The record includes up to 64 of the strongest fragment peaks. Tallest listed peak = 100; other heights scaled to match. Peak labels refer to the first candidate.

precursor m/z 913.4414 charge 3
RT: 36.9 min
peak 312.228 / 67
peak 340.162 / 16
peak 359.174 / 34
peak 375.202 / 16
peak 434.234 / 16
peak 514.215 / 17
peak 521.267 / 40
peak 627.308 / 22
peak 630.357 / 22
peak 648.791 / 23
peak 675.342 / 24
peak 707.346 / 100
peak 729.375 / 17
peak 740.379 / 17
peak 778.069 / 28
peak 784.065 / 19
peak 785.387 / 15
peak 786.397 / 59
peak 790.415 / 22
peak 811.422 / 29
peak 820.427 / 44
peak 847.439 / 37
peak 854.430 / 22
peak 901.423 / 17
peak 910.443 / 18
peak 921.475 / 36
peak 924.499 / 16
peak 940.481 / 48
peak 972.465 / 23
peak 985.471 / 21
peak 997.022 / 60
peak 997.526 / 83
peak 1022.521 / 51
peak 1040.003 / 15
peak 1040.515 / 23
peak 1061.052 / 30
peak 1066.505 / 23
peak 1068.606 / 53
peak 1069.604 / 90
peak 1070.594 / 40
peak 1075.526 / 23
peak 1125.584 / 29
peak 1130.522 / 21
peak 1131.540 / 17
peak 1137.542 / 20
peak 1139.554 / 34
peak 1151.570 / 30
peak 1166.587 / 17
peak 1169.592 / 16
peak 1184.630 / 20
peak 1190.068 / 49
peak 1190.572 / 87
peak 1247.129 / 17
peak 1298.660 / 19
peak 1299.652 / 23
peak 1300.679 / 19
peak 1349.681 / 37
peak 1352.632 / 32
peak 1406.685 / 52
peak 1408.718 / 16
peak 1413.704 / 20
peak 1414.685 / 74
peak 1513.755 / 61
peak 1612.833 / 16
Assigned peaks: 707.346: y6 | 1406.685: y13 | 1022.521: y9 | 820.427: y7 | 521.267: y5 | 1349.681: y12 | 921.475: y8 | 359.174: internal LNM | 1151.570: y10 | 811.422: b8 | 675.342: y12++ | 514.215: internal PESAE | 924.499: b9 | 434.234: y4 | 1169.592: b11 | 785.387: y14++
Shortlist:
#1 ALPESAELLNMYGPTETTIWSSTAR (0.90)
Calculated monoisotopic mass: 2737.3269 Da; Share of listed intensity explained: 27%; Bonds covered: 12 of 24; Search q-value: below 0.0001; Source protein: Non-ribosomal peptide synthase (MXAN_4532, Q1D3S3); Residues: 1819-1843; Taxon: Myxococcus xanthus; Observed mass: 2737.302 Da
Probably co-isolated: VLVVDDDPDLLDLVQR/2 at m/z 912.49, with 312.228: b3 | 630.357: y5 | 1068.606: y9 | 1298.660: y11

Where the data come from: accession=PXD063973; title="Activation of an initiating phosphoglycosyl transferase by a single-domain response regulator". The sample originates from Myxococcus xanthus DK 1622. Conditions of this sample: strain: DK1622 background; material: cells. The digestion used trypsin. The peptide ions were fragmented by HCD; the mass spectrometer was Orbitrap Exploris 480.